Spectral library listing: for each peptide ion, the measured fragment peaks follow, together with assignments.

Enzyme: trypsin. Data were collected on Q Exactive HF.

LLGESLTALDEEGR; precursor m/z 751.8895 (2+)
(1276.598 84) y12
(1090.537 54) y10
(1061.563 19)
(1009.519 20)
(1003.499 28) y9
(890.420 94) y8
(833.450 39)
(789.374 42) y7
(781.407 18)
(734.381 51)
(733.381 17)
(718.330 39) y6
(682.340 17)
(605.257 19) y5
(491.262 21)
(490.224 27) y4
(300.157 17) int LGE
(284.198 24) b3
(272.172 18)
(232.141 23) y2
(227.175 44) b2
(215.140 17) int LT
(201.123 32) int SL
(199.180 100) a2
(187.072 18) int GE
(185.128 42) int AL
(183.150 17)
(175.119 51) y1
(173.129 21) int SL-28
(159.092 19)
(157.134 26) int AL-28
(147.113 43)
(136.075 41)
(130.086 19)
(129.102 65)
(120.081 38)
(110.071 24)
(104.053 16)
(102.055 23) immonium E
(101.071 39)
Match probability: 99%